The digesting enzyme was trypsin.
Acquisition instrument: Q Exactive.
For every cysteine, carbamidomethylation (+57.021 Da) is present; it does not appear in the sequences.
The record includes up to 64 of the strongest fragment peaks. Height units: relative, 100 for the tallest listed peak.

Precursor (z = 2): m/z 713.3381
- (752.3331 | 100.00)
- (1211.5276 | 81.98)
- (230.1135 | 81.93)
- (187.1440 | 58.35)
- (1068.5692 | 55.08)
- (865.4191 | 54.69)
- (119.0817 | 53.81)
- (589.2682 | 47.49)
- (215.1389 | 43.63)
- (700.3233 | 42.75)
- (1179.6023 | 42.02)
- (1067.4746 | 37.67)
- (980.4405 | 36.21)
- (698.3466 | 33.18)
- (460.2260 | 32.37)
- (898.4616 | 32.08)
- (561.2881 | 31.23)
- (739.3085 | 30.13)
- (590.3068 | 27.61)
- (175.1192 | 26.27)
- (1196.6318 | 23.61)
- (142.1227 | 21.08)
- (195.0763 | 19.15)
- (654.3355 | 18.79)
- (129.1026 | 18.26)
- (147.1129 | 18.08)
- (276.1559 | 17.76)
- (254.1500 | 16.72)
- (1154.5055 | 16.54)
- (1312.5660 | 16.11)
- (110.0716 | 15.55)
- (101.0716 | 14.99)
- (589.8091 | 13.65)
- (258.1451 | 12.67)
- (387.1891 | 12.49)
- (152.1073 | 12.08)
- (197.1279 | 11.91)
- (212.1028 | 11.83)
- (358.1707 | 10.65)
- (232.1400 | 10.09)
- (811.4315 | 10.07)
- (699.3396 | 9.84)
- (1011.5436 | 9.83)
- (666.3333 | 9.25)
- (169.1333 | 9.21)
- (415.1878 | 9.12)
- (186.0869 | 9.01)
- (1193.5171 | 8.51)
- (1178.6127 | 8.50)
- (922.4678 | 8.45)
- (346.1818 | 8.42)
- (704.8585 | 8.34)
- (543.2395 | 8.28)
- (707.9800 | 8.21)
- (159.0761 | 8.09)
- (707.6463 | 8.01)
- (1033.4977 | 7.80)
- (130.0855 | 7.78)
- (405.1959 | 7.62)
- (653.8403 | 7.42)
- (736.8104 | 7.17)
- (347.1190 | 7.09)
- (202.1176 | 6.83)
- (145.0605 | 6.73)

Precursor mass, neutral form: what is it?
1424.662 Da, from (m/z − 1.00728) × 2.

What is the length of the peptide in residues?
The peptide is 13 residues long.

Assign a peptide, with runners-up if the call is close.
LTGSSDLYENNGR
Confidence: very likely

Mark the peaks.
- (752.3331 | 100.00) [y(6)]
- (1211.5276 | 81.98) [y(11)]
- (230.1135 | 81.93) [?]
- (187.1440 | 58.35) [a(2)]
- (1068.5692 | 55.08) [?]
- (865.4191 | 54.69) [y(7)]
- (119.0817 | 53.81) [?]
- (589.2682 | 47.49) [y(5)]
- (215.1389 | 43.63) [b(2)]
- (700.3233 | 42.75) [?]
- (1179.6023 | 42.02) [?]
- (1067.4746 | 37.67) [y(9)]
- (980.4405 | 36.21) [y(8)]
- (698.3466 | 33.18) [?]
- (460.2260 | 32.37) [y(4)]
- (898.4616 | 32.08) [?]
- (561.2881 | 31.23) [?]
- (739.3085 | 30.13) [?]
- (590.3068 | 27.61) [?]
- (175.1192 | 26.27) [y(1)]
- (1196.6318 | 23.61) [?]
- (142.1227 | 21.08) [?]
- (195.0763 | 19.15) [?]
- (654.3355 | 18.79) [?]
- (129.1026 | 18.26) [?]
- (147.1129 | 18.08) [?]
- (276.1559 | 17.76) [?]
- (254.1500 | 16.72) [b(3)-H2O]
- (1154.5055 | 16.54) [y(10)]
- (1312.5660 | 16.11) [y(12)]
- (110.0716 | 15.55) [?]
- (101.0716 | 14.99) [?]
- (589.8091 | 13.65) [?]
- (258.1451 | 12.67) [?]
- (387.1891 | 12.49) [?]
- (152.1073 | 12.08) [?]
- (197.1279 | 11.91) [b(2)-H2O]
- (212.1028 | 11.83) [?]
- (358.1707 | 10.65) [?]
- (232.1400 | 10.09) [y(2)]
- (811.4315 | 10.07) [?]
- (699.3396 | 9.84) [?]
- (1011.5436 | 9.83) [?]
- (666.3333 | 9.25) [?]
- (169.1333 | 9.21) [?]
- (415.1878 | 9.12) [?]
- (186.0869 | 9.01) [?]
- (1193.5171 | 8.51) [y(11)-H2O]
- (1178.6127 | 8.50) [?]
- (922.4678 | 8.45) [?]
- (346.1818 | 8.42) [y(3)]
- (704.8585 | 8.34) [?]
- (543.2395 | 8.28) [b(6)-H2O]
- (707.9800 | 8.21) [?]
- (159.0761 | 8.09) [int(TG)]
- (707.6463 | 8.01) [?]
- (1033.4977 | 7.80) [?]
- (130.0855 | 7.78) [?]
- (405.1959 | 7.62) [?]
- (653.8403 | 7.42) [?]
- (736.8104 | 7.17) [?]
- (347.1190 | 7.09) [int(GSSD)]
- (202.1176 | 6.83) [?]
- (145.0605 | 6.73) [int(GS)]
Probably mixed in: TQQGLSLHGVEEK (2+), giving y(1) 147.1129, b(2) 230.1135, y(2) 276.1559, b(3) 358.1707, y(3) 405.1959, y(5) 561.2881, y(6) 698.3466, y(7) 811.4315, y(8) 898.4616, b(9) 922.4678, y(9) 1011.5436, y(10) 1068.5692, y(11) 1196.6318